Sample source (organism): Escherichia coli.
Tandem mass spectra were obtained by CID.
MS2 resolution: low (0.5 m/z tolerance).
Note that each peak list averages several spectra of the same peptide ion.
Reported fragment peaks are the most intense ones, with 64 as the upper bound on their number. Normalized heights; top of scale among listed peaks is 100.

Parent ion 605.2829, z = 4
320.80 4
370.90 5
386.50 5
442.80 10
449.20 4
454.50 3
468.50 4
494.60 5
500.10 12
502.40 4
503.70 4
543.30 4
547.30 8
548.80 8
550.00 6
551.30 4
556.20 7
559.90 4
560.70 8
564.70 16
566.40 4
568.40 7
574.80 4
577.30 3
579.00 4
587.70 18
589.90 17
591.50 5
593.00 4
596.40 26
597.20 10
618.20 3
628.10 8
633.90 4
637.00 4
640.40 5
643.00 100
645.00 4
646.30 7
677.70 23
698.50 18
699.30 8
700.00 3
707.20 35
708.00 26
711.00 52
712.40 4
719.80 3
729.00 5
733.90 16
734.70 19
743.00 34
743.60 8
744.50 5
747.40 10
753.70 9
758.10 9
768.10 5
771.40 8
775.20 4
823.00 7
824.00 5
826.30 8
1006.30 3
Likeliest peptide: C(cam)GAVKEEC(cam)AEGVEDIMHTLAAK
Confidence in the match: 0.99
Modifications: carbamidomethylation on C1 and carbamidomethylation on C8 | Molecular formula: C99H164N28O36S3 | Monoisotopic mass: 2417.1025 Da | Matched intensity: 48% | Bonds covered: 12 of 21 | Species: Escherichia coli
Interpreted peaks: y8(2+) (442.80) | y10(2+) (564.70) | b11-17(2+) or b11-18(2+) (587.70) | b11(2+) (596.40) | y6 (640.40) | y12(2+) (643.00) | y18(3+) (677.70) | y13-18(2+) (698.50) | y13(2+) (707.20) | y14-18(2+) (733.90) | y14(2+) (743.00) | y21(3+) (753.70) | b21(3+) (758.10) | y7 (771.40) | y15(2+) (823.00)